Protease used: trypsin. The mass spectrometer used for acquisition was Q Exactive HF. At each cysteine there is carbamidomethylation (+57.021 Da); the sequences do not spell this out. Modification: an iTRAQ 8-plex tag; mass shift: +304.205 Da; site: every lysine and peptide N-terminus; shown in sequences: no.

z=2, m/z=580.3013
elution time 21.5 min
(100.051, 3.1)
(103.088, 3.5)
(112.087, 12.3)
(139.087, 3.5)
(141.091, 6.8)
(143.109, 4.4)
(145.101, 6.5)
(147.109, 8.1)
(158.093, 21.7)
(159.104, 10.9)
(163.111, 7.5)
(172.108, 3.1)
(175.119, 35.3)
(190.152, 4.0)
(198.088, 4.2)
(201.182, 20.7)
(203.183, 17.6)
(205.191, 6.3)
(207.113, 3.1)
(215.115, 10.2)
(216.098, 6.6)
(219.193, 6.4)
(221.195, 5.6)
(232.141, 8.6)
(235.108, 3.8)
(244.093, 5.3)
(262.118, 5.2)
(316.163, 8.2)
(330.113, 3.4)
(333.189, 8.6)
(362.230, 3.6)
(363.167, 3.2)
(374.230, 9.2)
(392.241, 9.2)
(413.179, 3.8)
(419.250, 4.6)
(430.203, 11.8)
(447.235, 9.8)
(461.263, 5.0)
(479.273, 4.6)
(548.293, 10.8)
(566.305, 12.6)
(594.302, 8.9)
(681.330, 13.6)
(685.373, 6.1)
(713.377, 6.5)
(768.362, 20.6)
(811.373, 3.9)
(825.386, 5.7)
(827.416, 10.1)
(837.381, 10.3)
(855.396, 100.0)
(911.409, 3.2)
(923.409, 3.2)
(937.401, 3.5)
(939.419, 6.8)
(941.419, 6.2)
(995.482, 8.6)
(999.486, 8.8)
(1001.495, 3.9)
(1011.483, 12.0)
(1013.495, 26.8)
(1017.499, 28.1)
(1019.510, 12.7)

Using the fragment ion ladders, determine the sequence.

With m/z 580.3013 and charge 2+, the precursor has a neutral mass of 1158.588 Da.

Start at 19.018 (water plus a proton) and follow the y series from the C-terminus:
y1 175.119: +156.101 = R
y2 232.141: +57.022 = G
y3 333.189: +101.048 = T
y4 447.235: +114.046 = N
y5 594.302: +147.067 = F
y6 681.330: +87.028 = S
y7 768.362: +87.032 = S
Interval from the last y ion to the full peptide (MH+): 391.23 = S with the terminal +304.21

b series, reading in from the N-terminus, initial value a proton (1.007):
b1 392.241: +391.234 = S with the terminal +304.21
b2 479.273: +87.032 = S
b3 566.305: +87.032 = S
b4 713.377: +147.072 = F
b5 827.416: +114.039 = N
Last b -> MH+ - H2O (whole peptide): 314.17 = residues left unassigned

Calculated mass 1158.594 Da; matched peptide SSSFNTGR.

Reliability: firm, 99%
Peak assignments: 112.087: imm(R-NH3), 158.093: y_1-NH3, 175.119: y_1, 215.115: y_2-NH3, 232.141: y_2, 316.163: y_3-NH3, 333.189: y_3, 363.167: int FNT, 392.241: b_1, 430.203: y_4-NH3, 447.235: y_4, 461.263: b_2-H2O, 479.273: b_2, 548.293: b_3-H2O, 566.305: b_3, 594.302: y_5, 681.330: y_6, 713.377: b_4, 768.362: y_7, 827.416: b_5